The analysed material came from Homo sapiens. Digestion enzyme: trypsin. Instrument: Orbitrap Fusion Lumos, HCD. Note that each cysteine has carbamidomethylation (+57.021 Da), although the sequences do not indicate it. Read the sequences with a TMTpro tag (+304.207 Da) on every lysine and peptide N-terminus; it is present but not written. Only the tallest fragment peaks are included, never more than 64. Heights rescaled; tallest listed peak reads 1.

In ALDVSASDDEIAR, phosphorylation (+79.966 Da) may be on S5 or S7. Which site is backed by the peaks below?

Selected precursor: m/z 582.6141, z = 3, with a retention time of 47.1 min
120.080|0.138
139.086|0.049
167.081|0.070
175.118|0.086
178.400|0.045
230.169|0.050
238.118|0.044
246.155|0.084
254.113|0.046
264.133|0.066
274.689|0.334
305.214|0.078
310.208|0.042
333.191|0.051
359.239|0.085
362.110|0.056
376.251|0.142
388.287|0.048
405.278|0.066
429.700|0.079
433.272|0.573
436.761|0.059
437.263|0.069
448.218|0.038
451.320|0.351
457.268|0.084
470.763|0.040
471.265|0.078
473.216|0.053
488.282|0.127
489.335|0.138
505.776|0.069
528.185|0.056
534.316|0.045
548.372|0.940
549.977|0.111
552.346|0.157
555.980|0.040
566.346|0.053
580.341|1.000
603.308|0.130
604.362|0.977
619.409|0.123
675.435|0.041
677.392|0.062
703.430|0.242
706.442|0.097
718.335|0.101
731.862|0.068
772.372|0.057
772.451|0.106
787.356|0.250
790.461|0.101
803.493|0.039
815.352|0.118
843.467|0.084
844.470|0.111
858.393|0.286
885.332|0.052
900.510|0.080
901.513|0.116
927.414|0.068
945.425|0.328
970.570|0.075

S7 carries the modification: ALDVSAS[Phospho]DDEIAR. The ion evidence from b5 at 790.461 and y7 at 885.332 matches a modified S7 and not a modification on S5.

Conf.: 99%
Ion assignments:
ion	m/z
y1	175.118
y2	246.155
whole tag	305.214
y3	359.239
b1	376.251
y8-H3PO4^2	429.700
y9-H3PO4^2	473.216
y4	488.282
b2	489.335
y5	603.308
b3	604.362
a4	675.435
b4	703.430
y6	718.335
b5-H2O	772.451
y7-H3PO4	787.356
b5	790.461
y8-H3PO4	858.393
y7	885.332
y9-H3PO4	945.425